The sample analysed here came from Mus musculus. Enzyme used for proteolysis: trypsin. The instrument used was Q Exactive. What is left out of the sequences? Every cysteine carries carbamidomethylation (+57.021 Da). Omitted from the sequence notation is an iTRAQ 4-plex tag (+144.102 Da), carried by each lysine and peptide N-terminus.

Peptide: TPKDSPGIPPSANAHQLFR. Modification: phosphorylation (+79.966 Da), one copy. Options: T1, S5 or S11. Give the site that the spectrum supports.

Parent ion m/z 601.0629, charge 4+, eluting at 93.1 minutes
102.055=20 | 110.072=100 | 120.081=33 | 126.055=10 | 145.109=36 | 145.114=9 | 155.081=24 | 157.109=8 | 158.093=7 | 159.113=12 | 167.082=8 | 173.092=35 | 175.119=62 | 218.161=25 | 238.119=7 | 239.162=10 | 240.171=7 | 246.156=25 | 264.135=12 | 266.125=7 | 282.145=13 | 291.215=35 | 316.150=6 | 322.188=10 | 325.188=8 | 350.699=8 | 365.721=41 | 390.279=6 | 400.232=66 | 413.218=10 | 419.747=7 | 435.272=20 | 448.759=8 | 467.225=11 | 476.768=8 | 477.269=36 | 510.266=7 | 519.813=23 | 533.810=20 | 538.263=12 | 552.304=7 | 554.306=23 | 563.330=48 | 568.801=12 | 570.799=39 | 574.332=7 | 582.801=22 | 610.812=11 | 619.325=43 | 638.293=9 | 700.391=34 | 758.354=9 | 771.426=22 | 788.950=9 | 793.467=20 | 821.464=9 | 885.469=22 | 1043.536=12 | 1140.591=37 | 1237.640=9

Modification site S5, peptide TPKDS(+79.97)PGIPPSANAHQLFR. Supporting ion data: b1+ at 246.156 and b4++ at 365.721. Fit: S5, not T1. A fit to y10++ at 570.799, y11++ at 619.325 and y10+ at 1140.591 is obtained with S5 and not with S11.

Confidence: 99%
Peak labels:
110.07 imm(H)
120.08 imm(F)
145.11 whole tag
155.08 int PG
157.11 y1-H2O+
158.09 y1-NH3+
175.12 y1+
218.16 a1+
246.16 b1+
264.14 int PPS-H2O
266.13 int HQ
282.15 int PPS
322.19 y2+
350.70 y5++
365.72 b4++
400.23 b5-H3PO4++
413.22 y11+++
435.27 y3+
448.76 b6-H3PO4++
467.23 int PPSAN
477.27 b7-H3PO4++
533.81 b8-H3PO4++
538.26 int PPSANA
563.33 y4+
570.80 y10++
582.80 b8++
610.81 y11-NH3++
619.33 y11++
700.39 y5+
771.43 y6+
885.47 y7+
1043.54 y9+
1140.59 y10+
1237.64 y11+